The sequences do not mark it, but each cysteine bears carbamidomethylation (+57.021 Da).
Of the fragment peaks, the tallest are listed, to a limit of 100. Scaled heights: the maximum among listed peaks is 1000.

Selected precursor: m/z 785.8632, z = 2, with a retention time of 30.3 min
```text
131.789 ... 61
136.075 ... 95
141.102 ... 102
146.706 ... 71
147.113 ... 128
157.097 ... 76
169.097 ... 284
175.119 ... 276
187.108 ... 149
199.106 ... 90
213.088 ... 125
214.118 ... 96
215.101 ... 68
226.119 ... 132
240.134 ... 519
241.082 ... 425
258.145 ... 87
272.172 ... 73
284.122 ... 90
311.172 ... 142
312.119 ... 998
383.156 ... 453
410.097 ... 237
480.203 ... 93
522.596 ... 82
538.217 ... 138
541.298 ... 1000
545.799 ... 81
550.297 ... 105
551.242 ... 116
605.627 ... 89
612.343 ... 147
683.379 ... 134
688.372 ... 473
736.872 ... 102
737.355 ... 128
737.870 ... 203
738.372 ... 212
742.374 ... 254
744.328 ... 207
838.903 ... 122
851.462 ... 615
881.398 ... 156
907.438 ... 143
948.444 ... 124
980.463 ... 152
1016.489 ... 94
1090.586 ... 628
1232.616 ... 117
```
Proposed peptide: [Acetyl]-S[Phospho]EAAPAAPAAAPPAEK (confidence 0.99)
Modified residues: acetylation on the N-terminus and phosphorylation on S1
Chemical formula: C65H104N17O26P
Error: +2.7 ppm
Explained intensity: 61%
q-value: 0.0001
Source protein: Histone H1.2 (H1-2, P15864)
Species: Mus musculus
Observed mass: 1569.712 Da
Matched peaks: [(147.113, "y1"), (541.298, "y5"), (612.343, "y6"), (683.379, "y7"), (851.462, "y9"), (1090.586, "y12"), (545.799, "y12++"), (410.097, "b3"), (258.145, "y2-H2O"), (241.082, "b2-H3PO4"), (312.119, "b3-H3PO4"), (383.156, "b4-H3PO4"), (480.203, "b5-H3PO4"), (551.242, "b6-H3PO4"), (736.872, "prec-H3PO4++"), (141.102, "internal-AP-CO"), (169.097, "internal-AP"), (214.118, "internal-AAA"), (240.134, "internal-AAP"), (311.172, "internal-AAPA")]

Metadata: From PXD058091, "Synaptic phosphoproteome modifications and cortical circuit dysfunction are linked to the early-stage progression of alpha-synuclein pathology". organism=Mus musculus. Peptides were generated by digestion with trypsin. MS2 spectra: HCD, acquired on Orbitrap Fusion Lumos.